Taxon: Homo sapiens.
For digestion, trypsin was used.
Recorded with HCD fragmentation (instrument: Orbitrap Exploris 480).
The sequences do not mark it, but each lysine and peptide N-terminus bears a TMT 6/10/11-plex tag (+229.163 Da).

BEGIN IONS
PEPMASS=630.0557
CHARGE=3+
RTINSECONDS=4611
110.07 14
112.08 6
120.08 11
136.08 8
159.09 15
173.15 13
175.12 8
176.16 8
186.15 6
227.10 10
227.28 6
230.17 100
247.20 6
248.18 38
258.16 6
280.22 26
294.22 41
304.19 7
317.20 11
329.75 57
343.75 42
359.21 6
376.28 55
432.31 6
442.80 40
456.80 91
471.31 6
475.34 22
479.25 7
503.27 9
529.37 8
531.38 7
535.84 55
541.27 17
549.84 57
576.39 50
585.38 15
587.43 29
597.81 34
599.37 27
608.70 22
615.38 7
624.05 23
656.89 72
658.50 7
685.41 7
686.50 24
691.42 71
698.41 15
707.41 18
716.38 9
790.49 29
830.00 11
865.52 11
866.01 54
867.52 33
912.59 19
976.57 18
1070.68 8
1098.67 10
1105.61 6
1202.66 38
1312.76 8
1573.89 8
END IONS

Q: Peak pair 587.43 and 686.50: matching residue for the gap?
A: Gap 99.07: valine (V), residue mass 99.07.

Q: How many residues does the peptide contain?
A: 10 amino acid residues.

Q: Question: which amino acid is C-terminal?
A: Residue: lysine (K).

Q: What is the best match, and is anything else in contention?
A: KVPEWVDTVK (99%)

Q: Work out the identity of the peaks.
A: 159.09 = Imm-W; 227.10 = int PE; 230.17 = cleaved tag; 294.22 = b1^2; 343.75 = b2^2; 376.28 = y1; 456.80 = b4^2; 475.34 = y2; 549.84 = b5^2; 576.39 = y3; 587.43 = b1; 599.37 = b6^2; 624.05 = parent-18^3; 656.89 = b7^2; 658.50 = a2; 686.50 = b2; 691.42 = y4; 698.41 = b8-18^2; 707.41 = b8^2; 790.49 = y5; 912.59 = b4; 976.57 = y6; 1070.68 = a5; 1098.67 = b5; 1105.61 = y7; 1202.66 = y8; 1312.76 = b7

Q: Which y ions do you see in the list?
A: y1, y2, y3, y4, y5, y6, y7 and y8.